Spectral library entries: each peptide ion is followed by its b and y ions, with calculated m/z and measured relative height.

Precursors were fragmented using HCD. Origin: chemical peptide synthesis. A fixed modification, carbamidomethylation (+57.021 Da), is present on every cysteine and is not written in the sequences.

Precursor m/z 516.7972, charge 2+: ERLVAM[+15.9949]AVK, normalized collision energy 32
147.113=999 (y1+)
246.181=350 (y2+)
285.174=30 (b5++)
286.151=90 (b2+)
317.218=131 (y3+)
317.683=36 (y6++)
358.692=706 (b6++)
374.225=6 (y7++)
394.210=226 (b7++)
399.235=28 (b3+)
452.276=341 (y8++)
464.254=39 (y4+)
498.303=117 (b4+)
535.291=109 (y5+)
569.341=338 (b5+)
634.359=56 (y6+)
716.376=417 (b6+)
747.443=78 (y7+)
787.413=879 (b7+)
886.482=356 (b8+)

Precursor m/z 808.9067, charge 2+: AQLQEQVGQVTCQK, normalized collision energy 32
147.113=47 (y1+)
200.103=999 (b2+)
275.171=76 (y2+)
313.187=230 (b3+)
435.202=278 (y3+)
441.246=53 (b4+)
536.250=609 (y4+)
570.288=84 (b5+)
635.318=303 (y5+)
652.817=11 (y11++)
698.347=60 (b6+)
709.359=12 (y12++)
763.377=86 (y6+)
797.415=50 (b7+)
820.398=989 (y7+)
919.467=457 (y8+)
982.495=12 (b9+)
1047.525=220 (y9+)
1176.568=440 (y10+)
1304.626=178 (y11+)
1417.710=193 (y12+)

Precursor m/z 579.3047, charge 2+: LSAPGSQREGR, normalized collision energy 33
175.119=172 (y1+)
201.123=184 (b2+)
232.140=586 (y2+)
361.183=85 (y3+)
366.691=21 (y6++)
443.728=999 (y8++)
479.247=497 (y9++)
517.284=25 (y4+)
522.763=398 (y10++)
789.396=58 (y7+)
797.426=50 (b8+)
886.449=268 (y8+)
926.469=362 (b9+)
957.486=18 (y9+)
983.490=101 (b10+)

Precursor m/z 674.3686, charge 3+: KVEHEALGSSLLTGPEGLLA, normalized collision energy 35
203.139=999 (y2+)
228.171=14 (b2+)
312.161=33 (b5++)
316.223=15 (y3+)
347.680=68 (b6++)
373.245=11 (y4+)
404.222=87 (b7++)
432.732=53 (b8++)
476.248=75 (b9++)
494.272=79 (b4+)
519.764=234 (b10++)
576.306=383 (b11++)
599.340=44 (y6+)
623.315=100 (b5+)
632.848=313 (b12++)
656.361=48 (y7+)
683.372=223 (b13++)
694.352=164 (b6+)
711.883=340 (b14++)
757.409=24 (y8+)
760.409=53 (b15++)
807.436=200 (b7+)
824.931=105 (b16++)
853.441=376 (b17++)
864.457=84 (b8+)
909.983=123 (b18++)
951.489=77 (b9+)
1038.521=81 (b10+)
1151.605=118 (b11+)
1264.690=135 (b12+)
1365.737=40 (b13+)
1422.759=36 (b14+)

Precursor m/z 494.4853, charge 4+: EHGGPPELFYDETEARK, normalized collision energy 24
147.113=61 (y1+)
239.606=51 (b5++)
288.132=52 (b6++)
302.674=128 (y5++)
303.214=20 (y2+)
337.830=33 (y8+++)
352.654=523 (b7++)
367.196=116 (y6++)
374.251=83 (y3+)
386.852=187 (y9+++)
409.196=312 (b8++)
424.547=64 (y10+++)
424.709=166 (y7++)
478.204=352 (b5+)
482.730=105 (b9++)
499.912=293 (y12+++)
503.294=137 (y4+)
506.241=653 (y8++)
579.775=999 (y9++)
604.341=145 (y5+)
621.775=153 (b11++)
636.317=533 (y10++)
686.296=57 (b12++)
700.838=134 (y11++)
704.300=389 (b7+)
733.384=82 (y6+)
749.365=60 (y12++)
817.384=207 (b8+)
848.411=102 (y7+)
964.452=49 (b9+)
1011.474=48 (y8+)

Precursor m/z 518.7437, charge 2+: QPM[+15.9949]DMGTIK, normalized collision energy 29
147.113=999 (y1+)
260.197=257 (y2+)
361.245=38 (y3+)
406.188=175 (y7++)
418.266=430 (y4+)
454.714=65 (y8++)
549.307=234 (y5+)
664.333=332 (y6+)
811.369=192 (y7+)
908.422=50 (y8+)

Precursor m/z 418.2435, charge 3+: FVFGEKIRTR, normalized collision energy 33
175.119=33 (y1+)
247.144=41 (b2+)
273.180=2 (y4++)
276.167=15 (y2+)
337.227=60 (y5++)
401.748=18 (y6++)
430.259=181 (y7++)
432.268=7 (y3+)
503.793=999 (y8++)
545.352=12 (y4+)
553.327=189 (y9++)
673.447=6 (y5+)
802.489=3 (y6+)
859.511=9 (y7+)

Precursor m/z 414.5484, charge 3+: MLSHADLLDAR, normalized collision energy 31
175.119=322 (y1+)
237.637=14 (y4++)
245.132=59 (b2+)
246.156=999 (y2+)
328.147=22 (b6++)
361.183=376 (y3+)
387.211=65 (y7++)
455.741=336 (y8++)
474.267=204 (y4+)
499.257=165 (y9++)
540.260=19 (b5+)
555.799=101 (y10++)
587.351=234 (y5+)
655.287=158 (b6+)
702.378=249 (y6+)
768.371=62 (b7+)
773.415=467 (y7+)
910.474=22 (y8+)

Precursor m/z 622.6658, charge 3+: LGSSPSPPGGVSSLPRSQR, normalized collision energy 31
171.113=114 (b2+)
175.119=30 (y1+)
258.145=46 (b3+)
303.178=3 (y2+)
322.185=6 (y5++)
345.177=30 (b4+)
390.210=3 (y3+)
442.230=9 (b5+)
465.759=7 (y8++)
529.262=16 (b6+)
543.804=14 (y10++)
572.315=43 (y11++)
620.841=302 (y12++)
643.363=8 (y5+)
669.368=789 (y13++)
712.884=325 (y14++)
761.410=999 (y15++)
804.926=94 (y16++)
848.442=73 (y17++)
876.953=115 (y18++)
930.512=4 (y8+)
1240.676=6 (y12+)

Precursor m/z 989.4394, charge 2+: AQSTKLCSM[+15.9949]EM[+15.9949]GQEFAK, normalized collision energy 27
147.113=113 (y1+)
218.150=165 (y2+)
365.218=483 (y3+)
494.261=164 (y4+)
516.278=184 (b5+)
629.362=761 (b6+)
789.392=256 (b7+)
807.334=286 (b14++)
826.376=217 (y7+)
846.375=174 (y14++)
880.868=214 (b15++)
889.892=999 (y15++)
916.387=186 (b16++)
1189.486=265 (y10+)
1349.517=528 (y11+)
1462.601=580 (y12+)

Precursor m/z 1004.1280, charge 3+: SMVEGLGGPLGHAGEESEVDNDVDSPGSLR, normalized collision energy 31
175.119=123 (y1+)
219.080=827 (b2+)
288.203=52 (y2+)
318.148=302 (b3+)
375.235=30 (y3+)
432.257=44 (y4+)
447.191=94 (b4+)
504.212=115 (b5+)
529.309=465 (y5+)
616.341=999 (y6+)
637.305=15 (y12++)
674.318=30 (b7+)
731.368=555 (y7+)
830.437=366 (y8+)
869.391=25 (b18++)
945.464=193 (y9+)
1006.943=80 (y19++)
1035.454=109 (y20++)
1059.506=318 (y10+)
1135.556=27 (b12+)
1140.508=144 (b23++)
1140.522=144 (y22++)
1169.033=185 (y23++)
1174.533=460 (y11+)
1197.544=445 (y24++)
1198.021=509 (b24++)
1206.594=21 (b13+)
1254.086=82 (y25++)
1263.615=27 (b14+)
1273.602=260 (y12+)
1282.597=236 (y26++)
1347.118=132 (y27++)
1392.658=28 (b15+)
1396.652=69 (y28++)
1402.645=62 (y13+)
1489.677=81 (y14+)
1521.700=29 (b16+)
1618.719=37 (y15+)
1737.775=23 (b18+)
1804.783=51 (y17+)
1875.820=38 (y18+)

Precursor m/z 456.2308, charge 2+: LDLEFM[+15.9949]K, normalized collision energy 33
147.113=536 (y1+)
229.118=999 (b2+)
294.148=520 (y2+)
342.175=56 (y5++)
441.217=804 (y3+)
471.245=28 (b4+)
570.259=446 (y4+)
683.343=712 (y5+)
798.370=732 (y6+)

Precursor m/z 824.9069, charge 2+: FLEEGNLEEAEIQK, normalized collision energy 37
147.113=184 (y1+)
261.160=999 (b2+)
275.171=443 (y2+)
388.255=497 (y3+)
390.202=205 (b3+)
517.298=347 (y4+)
519.245=48 (b4+)
576.266=25 (b5+)
588.335=447 (y5+)
690.309=23 (b6+)
717.378=345 (y6+)
803.393=27 (b7+)
846.420=351 (y7+)
959.504=165 (y8+)
1073.547=58 (y9+)
1130.569=203 (y10+)
1259.611=113 (y11+)
1388.654=89 (y12+)
1501.738=8 (y13+)